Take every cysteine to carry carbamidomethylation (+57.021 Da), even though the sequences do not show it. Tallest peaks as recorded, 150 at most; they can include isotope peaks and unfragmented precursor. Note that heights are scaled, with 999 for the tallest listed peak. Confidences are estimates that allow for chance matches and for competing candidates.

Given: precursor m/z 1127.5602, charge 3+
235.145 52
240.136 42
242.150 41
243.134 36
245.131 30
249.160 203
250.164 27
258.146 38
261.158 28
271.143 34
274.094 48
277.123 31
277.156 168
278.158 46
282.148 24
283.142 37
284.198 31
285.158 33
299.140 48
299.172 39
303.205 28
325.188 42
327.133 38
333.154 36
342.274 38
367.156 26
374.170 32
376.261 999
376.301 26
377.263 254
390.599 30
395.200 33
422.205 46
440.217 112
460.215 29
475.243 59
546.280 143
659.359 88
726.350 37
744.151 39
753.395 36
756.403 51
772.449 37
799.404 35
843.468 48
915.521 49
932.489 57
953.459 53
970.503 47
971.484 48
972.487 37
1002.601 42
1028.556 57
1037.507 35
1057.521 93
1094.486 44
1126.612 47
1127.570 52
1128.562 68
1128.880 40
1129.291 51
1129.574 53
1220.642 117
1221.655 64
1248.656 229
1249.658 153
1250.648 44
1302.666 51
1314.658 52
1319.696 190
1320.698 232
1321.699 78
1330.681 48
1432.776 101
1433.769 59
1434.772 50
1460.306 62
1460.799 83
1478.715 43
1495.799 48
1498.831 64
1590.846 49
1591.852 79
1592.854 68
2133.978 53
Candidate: LYYVNGIEFAASAMEMSAIAGYNAALLAYHR 90%
PTMs: none; Theoretical neutral mass: 3379.6370 Da; Bond coverage: 11 of 30; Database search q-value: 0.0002; Observed mass: 3379.659 Da
Ion assignments: [(242.150, "int(IAG)"), (249.160, "a(2)"), (250.164, "a(2) 13C"), (271.143, "int(VNG)"), (277.156, "b(2)"), (278.158, "b(2) 13C"), (285.158, "int(NGI)"), (422.205, "b(3)-H2O"), (440.217, "b(3)"), (475.243, "y(3)"), (546.280, "y(4)"), (659.359, "y(5)"), (772.449, "y(6)"), (1028.556, "y(9)"), (1248.656, "y(11)"), (1249.658, "y(11) 13C"), (1302.666, "y(12)-NH3"), (1319.696, "y(12)"), (1320.698, "y(12) 13C"), (1321.699, "y(12) 13C2"), (1432.776, "y(13)"), (1433.769, "y(13) 13C"), (1434.772, "y(13) 13C2"), (1590.846, "y(15)"), (1591.852, "y(15) 13C"), (1592.854, "y(15) 13C2")]

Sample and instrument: Species in the dataset: Rattus norvegicus and Cavia porcellus. Sample conditions: run type: fraction series; material: cochlea (whole tissue); health: healthy; extract: SDS-PAGE in-gel trypsin digest; fraction: gel slice 4. Digested with trypsin. MS instrument: Q Exactive | fragmentation: HCD.